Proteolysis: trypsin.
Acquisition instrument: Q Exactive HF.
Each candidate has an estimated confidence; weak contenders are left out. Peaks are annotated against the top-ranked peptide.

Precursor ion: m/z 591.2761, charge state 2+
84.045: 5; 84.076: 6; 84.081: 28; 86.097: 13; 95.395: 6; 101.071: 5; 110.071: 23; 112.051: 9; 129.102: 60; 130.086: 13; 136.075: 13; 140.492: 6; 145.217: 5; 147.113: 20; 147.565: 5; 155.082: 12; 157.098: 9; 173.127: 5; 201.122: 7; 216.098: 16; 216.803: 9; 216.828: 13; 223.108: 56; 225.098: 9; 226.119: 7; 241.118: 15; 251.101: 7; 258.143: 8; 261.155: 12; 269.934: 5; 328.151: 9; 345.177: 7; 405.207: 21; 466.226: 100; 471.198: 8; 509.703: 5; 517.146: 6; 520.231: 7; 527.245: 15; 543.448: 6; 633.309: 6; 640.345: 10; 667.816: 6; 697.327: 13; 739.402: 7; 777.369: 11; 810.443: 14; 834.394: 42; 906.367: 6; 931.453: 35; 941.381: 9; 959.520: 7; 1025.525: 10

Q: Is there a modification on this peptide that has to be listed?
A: No, none to report.

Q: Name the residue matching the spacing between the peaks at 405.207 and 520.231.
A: Subtraction gives 115.024, which matches the residue mass of aspartate (D) (115.027).

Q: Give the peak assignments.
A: 147.113 [y1+]; 261.155 [y2+]; 405.207 [y4+]; 520.231 [y5+]; 633.309 [y6+]; 834.394 [y9+]; 931.453 [y10+]; 466.226 [y10++]; 251.101 [b2+]; 129.102 [y1-H2O+]; 130.086 [y1-NH3+]; 223.108 [a2+]; 155.082 [PG internal]; 173.127 [SI-CO internal]; 201.122 [SI internal]; 258.143 [GSI internal]; 527.245 [PGGSID internal]; 84.081 [immonium K-NH3]; 86.097 [immonium L/I]; 136.075 [immonium Y]

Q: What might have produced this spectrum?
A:
#1 SYPGGSIDSGNK, 0.99

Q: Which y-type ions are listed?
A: y1, y2, y4, y5, y6, y9 and y10.

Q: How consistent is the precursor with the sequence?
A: Theoretical m/z = 591.2753, thus error = +1.4 ppm.

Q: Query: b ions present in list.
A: b2.